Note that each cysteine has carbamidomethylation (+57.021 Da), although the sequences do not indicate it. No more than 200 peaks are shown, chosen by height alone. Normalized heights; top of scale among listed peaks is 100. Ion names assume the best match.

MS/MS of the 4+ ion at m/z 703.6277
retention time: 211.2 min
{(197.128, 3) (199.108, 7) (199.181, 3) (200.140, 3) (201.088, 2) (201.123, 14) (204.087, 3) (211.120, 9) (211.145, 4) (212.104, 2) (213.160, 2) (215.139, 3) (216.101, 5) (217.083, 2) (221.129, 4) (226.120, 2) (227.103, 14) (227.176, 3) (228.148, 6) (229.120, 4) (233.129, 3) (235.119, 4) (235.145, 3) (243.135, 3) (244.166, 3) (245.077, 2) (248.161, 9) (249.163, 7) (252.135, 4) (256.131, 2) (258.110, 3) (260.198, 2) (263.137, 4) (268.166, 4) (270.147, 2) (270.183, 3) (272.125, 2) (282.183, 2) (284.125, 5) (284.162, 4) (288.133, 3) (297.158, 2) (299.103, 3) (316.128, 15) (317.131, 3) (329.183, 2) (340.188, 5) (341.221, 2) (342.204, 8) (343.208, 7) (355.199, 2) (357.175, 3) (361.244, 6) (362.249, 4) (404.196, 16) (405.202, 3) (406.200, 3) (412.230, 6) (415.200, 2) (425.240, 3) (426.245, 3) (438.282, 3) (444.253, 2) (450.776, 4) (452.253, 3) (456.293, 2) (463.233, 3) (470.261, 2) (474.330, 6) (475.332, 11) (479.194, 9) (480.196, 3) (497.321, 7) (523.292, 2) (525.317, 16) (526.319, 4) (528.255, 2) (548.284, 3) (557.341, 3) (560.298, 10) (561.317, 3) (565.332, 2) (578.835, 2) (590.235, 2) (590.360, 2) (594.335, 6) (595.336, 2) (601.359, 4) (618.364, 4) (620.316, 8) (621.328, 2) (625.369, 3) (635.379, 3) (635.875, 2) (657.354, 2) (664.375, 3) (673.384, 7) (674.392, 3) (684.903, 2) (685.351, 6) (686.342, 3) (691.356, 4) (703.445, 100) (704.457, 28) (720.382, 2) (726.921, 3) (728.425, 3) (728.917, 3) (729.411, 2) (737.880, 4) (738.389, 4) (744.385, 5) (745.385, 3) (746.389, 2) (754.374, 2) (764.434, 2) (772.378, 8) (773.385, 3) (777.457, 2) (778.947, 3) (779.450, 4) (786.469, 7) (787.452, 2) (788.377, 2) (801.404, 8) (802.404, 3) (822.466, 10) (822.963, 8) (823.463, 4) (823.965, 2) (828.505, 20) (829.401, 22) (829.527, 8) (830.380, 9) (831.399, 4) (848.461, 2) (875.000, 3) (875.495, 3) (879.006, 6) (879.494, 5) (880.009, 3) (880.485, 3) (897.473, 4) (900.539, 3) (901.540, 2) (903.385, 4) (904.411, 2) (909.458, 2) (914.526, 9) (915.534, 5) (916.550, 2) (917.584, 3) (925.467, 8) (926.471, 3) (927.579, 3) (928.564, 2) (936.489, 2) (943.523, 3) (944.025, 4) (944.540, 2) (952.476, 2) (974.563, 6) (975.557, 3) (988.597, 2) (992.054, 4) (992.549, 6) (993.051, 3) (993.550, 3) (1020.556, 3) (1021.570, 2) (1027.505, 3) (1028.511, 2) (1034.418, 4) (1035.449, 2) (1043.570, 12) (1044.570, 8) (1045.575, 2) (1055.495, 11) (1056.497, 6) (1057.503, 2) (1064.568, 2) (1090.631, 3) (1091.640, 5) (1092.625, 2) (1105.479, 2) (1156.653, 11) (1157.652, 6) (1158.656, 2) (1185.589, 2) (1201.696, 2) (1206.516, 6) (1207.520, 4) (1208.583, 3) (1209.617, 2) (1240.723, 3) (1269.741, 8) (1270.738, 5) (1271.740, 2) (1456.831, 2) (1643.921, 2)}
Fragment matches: 211.120 is b2-NH3, 228.148 is b2, 284.125 is internal GPE, 340.188 is internal PEL, 404.196 is y3, 405.202 is y3 iso1, 406.200 is b8-H2O^2, 412.230 is b4, 415.200 is b8^2, 497.321 is a5, 525.317 is b5, 526.319 is b5 iso1, 528.255 is b10^2, 560.298 is y4, 578.835 is y9^2, 635.379 is y10^2, 657.354 is a6, 673.384 is y5, 674.392 is y5 iso1, 684.903 is y11^2, 685.351 is b6, 728.425 is y12^2, 744.385 is a7, 745.385 is a7 iso1, 746.389 is a7 iso2, 754.374 is b7-H2O, 772.378 is b7, 773.385 is b7 iso1, 778.947 is y13^2, 779.450 is y13^2 iso1, 786.469 is y6, 801.404 is a8, 802.404 is a8 iso1, 822.466 is y14^2, 822.963 is y14^2 iso1, 823.463 is y14^2 iso2, 823.965 is y14^2 iso3, 829.401 is b8, 879.006 is y15^2, 914.526 is y7, 915.534 is y7 iso1, 943.523 is y16^2, 944.025 is y16^2 iso1, 992.054 is y17^2, 992.549 is y17^2 iso1, 993.051 is y17^2 iso2, 993.550 is y17^2 iso3, 1020.556 is y18^2, 1027.505 is a10, 1028.511 is a10 iso1, 1043.570 is y8, 1044.570 is y8 iso1, 1045.575 is y8 iso2, 1055.495 is b10, 1056.497 is b10 iso1, 1057.503 is b10 iso2, 1156.653 is y9, 1157.652 is y9 iso1, 1158.656 is y9 iso2, 1269.741 is y10, 1270.738 is y10 iso1, 1271.740 is y10 iso2, 1643.921 is y14
Best hit: ARPSLCSGPELSTSVLLEQILRPCK (confidence 0.99)
Modified residues: only the fixed ones
Calculated monoisotopic mass: 2810.4783 Da
Precursor error: +1.2 ppm
Matched intensity: 35%
Protein match: SH3 domain-binding protein 4 (SH3BP4, Q9P0V3)
Species: Homo sapiens

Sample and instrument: Sampled organism(s): Homo sapiens. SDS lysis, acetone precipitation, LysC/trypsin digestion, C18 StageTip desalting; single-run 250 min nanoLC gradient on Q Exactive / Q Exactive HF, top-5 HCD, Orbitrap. Sample details: material: cell line; strain: OVCAR5. Proteolysis was carried out with trypsin. Fragmentation was done with HCD.